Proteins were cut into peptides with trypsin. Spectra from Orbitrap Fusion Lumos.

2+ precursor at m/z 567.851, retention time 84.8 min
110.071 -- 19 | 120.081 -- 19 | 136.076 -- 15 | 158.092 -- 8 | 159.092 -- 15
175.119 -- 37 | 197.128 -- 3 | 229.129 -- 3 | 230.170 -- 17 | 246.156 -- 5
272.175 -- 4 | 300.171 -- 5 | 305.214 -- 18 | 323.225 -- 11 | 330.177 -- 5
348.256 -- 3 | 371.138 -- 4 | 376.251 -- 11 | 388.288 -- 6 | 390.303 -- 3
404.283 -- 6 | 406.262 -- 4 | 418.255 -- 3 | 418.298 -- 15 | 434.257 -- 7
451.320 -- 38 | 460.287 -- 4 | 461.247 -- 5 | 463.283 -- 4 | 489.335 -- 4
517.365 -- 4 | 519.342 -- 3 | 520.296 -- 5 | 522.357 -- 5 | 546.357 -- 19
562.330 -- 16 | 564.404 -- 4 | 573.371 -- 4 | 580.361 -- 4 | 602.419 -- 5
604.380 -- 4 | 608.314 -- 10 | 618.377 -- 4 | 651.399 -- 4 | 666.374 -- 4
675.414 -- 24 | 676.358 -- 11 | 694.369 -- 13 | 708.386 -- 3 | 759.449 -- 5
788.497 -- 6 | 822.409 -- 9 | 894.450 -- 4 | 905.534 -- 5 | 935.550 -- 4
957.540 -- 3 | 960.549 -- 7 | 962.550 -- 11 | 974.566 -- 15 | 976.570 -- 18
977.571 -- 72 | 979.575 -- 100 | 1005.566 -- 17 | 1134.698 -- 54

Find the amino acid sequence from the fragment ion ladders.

The neutral mass calculated from the precursor m/z 567.851 and charge 2+ is 1133.687 Da.

y series from the C-terminal end, starting value H2O + H+ (19.018):
y1 175.119: +156.101 = R
y2 246.156: +71.037 = A
y4 460.287: +214.131 = a gap that could be L/I + T
y5 573.371: +113.084 = L/I
y6 759.449: +186.078 = W
MH+ - last y ion: 375.25 = A with the terminal +304.21

The b ladder begins at 1.007 (a proton) and is read from the N-terminus:
b1 376.251: +375.244 = A with the terminal +304.21
b2 562.330: +186.079 = W
b3 675.414: +113.084 = L/I
b4 788.497: +113.083 = L/I
The whole peptide (MH+ - H2O) lies 328.19 above the last b ion, matching a gap (residues unknown)

Between the cleavages of b 788.497 and y 246.156, by the precursor mass: 101.05 = T

The spectrum matches (tmtpro)-AWLITAR, whose calculated mass is 1133.688 Da. These steps cannot tell L from I.

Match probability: 0.98
Peak identities:
y1-NH3+: 158.092
imm W: 159.092
y1+: 175.119
y2-NH3+: 229.129
y2+: 246.156
tag ion: 305.214
y3-NH3+: 330.177
a1+: 348.256
b1+: 376.251
y4+: 460.287
b2+: 562.330
y5+: 573.371
b3+: 675.414
y6+: 759.449
b4+: 788.497
parent+: 1134.698